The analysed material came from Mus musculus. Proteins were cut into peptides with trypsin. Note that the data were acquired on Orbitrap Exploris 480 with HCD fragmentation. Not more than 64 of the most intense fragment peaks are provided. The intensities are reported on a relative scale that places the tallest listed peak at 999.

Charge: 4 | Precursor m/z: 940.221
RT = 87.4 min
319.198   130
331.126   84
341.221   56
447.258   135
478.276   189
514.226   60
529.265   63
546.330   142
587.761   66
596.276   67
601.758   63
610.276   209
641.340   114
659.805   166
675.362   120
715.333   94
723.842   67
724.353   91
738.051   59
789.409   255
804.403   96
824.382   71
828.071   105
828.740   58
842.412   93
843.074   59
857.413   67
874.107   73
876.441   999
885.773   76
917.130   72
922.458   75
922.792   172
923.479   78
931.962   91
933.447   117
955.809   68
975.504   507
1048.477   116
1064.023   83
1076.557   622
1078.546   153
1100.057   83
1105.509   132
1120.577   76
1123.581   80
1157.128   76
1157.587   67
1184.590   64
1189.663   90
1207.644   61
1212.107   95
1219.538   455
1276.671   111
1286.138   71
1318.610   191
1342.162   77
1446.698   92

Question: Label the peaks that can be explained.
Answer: 319.20 [y3] | 331.13 [int(QDS)] | 341.22 [b3] | 447.26 [y4] | 478.28 [b4] | 546.33 [y5] | 601.76 [b10-NH3++] | 610.28 [b10++] | 641.34 [b5] | 659.81 [b11++] | 675.36 [y6] | 715.33 [b12-NH3++] | 723.84 [b12++] | 789.41 [y7] | 804.40 [b6] | 828.07 [b21+++] | 876.44 [y8] | 933.45 [b7] | 975.50 [y9] | 1048.48 [b8] | 1076.56 [y10] | 1100.06 [y20++] | 1105.51 [b9] | 1189.66 [y11] | 1212.11 [y22-NH3++] | 1219.54 [b10] | 1276.67 [y12] | 1318.61 [b11]

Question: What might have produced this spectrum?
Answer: IQVHYYEDGNVQLVSHKDIQDSLTVSNEVQTAK - high

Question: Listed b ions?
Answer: b3, b4, b5, b6, b7, b8, b9, b10, b11, b12 and b21.

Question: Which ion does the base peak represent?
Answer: m/z 876.441 is identified as y8, representing the last 8 residues (SNEVQTAK), charge 1+.

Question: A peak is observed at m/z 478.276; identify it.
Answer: Peak m/z 478.276 -> b4: the first 4 residues (IQVH), charge 1+.